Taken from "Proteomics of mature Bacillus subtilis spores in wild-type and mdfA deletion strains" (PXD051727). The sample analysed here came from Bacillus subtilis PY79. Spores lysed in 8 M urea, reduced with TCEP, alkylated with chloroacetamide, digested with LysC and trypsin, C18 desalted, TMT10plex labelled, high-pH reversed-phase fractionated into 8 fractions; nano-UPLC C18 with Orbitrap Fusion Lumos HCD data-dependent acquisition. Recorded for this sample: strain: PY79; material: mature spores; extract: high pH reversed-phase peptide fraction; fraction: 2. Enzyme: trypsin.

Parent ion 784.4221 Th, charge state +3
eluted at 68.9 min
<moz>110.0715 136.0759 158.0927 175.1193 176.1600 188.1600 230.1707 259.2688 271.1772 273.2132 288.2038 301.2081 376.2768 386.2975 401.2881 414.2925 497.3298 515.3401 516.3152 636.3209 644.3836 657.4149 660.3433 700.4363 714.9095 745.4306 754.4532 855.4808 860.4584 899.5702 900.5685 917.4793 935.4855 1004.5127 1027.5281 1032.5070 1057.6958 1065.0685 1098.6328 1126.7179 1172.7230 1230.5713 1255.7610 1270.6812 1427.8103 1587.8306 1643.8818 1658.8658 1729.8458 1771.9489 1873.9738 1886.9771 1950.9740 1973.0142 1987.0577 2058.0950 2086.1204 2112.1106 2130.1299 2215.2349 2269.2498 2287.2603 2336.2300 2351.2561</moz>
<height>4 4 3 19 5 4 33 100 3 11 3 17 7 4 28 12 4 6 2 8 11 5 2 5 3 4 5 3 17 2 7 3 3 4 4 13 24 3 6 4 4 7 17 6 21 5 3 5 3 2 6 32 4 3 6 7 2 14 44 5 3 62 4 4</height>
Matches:
#1 [+229.1629]-ALTETDGDM[+15.9949]DK[+229.1629]AIDLLR (near certain)
Elemental formula: C94[13C]8H173N23[15N]2O35S
Theoretical neutral mass: 2350.2456 Da
Precursor mass error: -0.5 ppm
Bond coverage: 15 of 16
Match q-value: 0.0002
From protein: Elongation factor Ts (tsf, P80700)
Residues: 25-41
Species: Bacillus subtilis
Order not fixed by the main ion series: A12-I13
Interpreted peaks: 175.1193 y1; 288.2038 y2; 401.2881 y3; 516.3152 y4; 700.4363 y6; 1057.6958 y7; 1172.7230 y8; 301.2081 b1; 414.2925 b2; 515.3401 b3; 644.3836 b4; 745.4306 b5; 860.4584 b6; 917.4793 b7; 1032.5070 b8; 1950.9740 b14; 158.0927 y1-17; 271.1772 y2-17; 1255.7610 y9-64; 1427.8103 y11-64; 1643.8818 y13-64; 1873.9738 y15-64; 1987.0577 y16-64; 497.3298 b3-18; 1230.5713 b10-64; 1587.8306 b11-64; 1658.8658 b12-64; 1771.9489 b13-64; 1886.9771 b14-64; 273.2132 a1; 386.2975 a2; 1004.5127 a8; 2351.2561 p; 657.4149 int. DK[+229.1629]AI; 230.1707 tag ion